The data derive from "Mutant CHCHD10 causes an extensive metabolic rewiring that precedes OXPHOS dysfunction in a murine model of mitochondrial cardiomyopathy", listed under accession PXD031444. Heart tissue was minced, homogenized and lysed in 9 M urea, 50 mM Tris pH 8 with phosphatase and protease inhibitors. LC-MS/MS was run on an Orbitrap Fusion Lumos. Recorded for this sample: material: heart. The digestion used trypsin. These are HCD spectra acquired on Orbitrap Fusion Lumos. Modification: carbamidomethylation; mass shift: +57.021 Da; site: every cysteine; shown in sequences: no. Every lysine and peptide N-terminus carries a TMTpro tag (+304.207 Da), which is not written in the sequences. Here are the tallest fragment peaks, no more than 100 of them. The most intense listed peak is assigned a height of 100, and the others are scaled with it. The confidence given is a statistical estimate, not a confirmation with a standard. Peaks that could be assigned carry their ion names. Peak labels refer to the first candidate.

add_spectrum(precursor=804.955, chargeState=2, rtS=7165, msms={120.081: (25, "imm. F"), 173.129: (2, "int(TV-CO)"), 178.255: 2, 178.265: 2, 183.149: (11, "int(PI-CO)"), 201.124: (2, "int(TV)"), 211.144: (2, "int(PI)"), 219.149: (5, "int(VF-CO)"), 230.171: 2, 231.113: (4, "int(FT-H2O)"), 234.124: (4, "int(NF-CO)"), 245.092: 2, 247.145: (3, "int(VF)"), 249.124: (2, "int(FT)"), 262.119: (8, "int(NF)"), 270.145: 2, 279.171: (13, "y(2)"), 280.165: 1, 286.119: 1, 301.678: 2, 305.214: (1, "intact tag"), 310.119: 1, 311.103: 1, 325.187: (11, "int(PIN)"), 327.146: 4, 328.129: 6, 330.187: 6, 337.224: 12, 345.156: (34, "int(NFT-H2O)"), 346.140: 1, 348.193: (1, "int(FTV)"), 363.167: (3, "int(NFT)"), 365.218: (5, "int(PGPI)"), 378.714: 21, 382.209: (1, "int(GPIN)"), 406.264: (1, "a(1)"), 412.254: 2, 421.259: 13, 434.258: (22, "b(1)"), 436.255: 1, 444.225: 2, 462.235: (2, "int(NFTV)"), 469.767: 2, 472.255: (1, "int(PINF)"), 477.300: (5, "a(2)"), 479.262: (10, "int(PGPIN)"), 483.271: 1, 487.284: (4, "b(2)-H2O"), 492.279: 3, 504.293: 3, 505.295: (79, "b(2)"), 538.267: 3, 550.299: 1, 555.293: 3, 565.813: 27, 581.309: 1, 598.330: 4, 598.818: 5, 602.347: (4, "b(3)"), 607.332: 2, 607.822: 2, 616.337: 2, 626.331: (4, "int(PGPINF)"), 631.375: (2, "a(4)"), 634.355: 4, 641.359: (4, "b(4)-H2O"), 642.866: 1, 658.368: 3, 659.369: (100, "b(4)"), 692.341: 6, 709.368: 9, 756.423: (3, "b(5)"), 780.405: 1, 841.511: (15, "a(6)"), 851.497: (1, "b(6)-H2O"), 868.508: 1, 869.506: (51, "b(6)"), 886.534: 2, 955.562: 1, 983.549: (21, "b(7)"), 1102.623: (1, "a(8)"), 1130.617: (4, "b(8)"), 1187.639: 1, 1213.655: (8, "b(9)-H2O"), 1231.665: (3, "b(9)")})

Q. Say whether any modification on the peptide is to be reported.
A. No modifications to list.

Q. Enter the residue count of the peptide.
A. It contains 12 residues.

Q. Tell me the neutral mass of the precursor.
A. The value is 1607.895 Da, the product of (m/z − 1.00728) and 2.

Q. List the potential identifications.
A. EAPGPINFTVFL (prob. 99%)

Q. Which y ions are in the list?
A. y2.

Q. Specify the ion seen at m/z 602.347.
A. Peak at m/z 602.347, assigned b(3): the first 3 residues (EAP), charge 1+.

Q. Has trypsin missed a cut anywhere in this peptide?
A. No site was missed.